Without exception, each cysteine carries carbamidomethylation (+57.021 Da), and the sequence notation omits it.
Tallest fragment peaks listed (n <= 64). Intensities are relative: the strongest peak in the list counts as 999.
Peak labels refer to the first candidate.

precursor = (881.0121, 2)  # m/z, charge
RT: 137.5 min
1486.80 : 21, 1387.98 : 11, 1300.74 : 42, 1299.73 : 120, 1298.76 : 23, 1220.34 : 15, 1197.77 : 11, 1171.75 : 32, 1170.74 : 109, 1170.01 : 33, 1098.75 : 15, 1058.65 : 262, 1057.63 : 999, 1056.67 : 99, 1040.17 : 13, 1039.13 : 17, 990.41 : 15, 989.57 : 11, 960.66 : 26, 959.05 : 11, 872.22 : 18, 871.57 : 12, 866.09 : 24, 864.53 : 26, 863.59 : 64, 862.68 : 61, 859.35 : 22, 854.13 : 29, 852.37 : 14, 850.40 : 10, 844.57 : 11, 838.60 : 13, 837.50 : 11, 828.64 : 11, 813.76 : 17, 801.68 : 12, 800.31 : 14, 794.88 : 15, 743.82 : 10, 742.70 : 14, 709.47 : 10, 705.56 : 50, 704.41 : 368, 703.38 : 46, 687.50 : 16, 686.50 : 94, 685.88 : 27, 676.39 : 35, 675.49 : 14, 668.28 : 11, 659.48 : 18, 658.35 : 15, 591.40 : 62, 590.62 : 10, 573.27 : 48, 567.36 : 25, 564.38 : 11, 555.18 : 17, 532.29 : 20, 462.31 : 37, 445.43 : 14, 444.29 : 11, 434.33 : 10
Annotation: no ion series assigned
Sequence: unassigned
Precursor neutral mass: 1760.010 Da

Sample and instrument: The origin of the sample is Saccharomyces cerevisiae. For digestion, trypsin was used. Instrument: LTQ Orbitrap. Expect fragment mass errors of up to 0.5 m/z.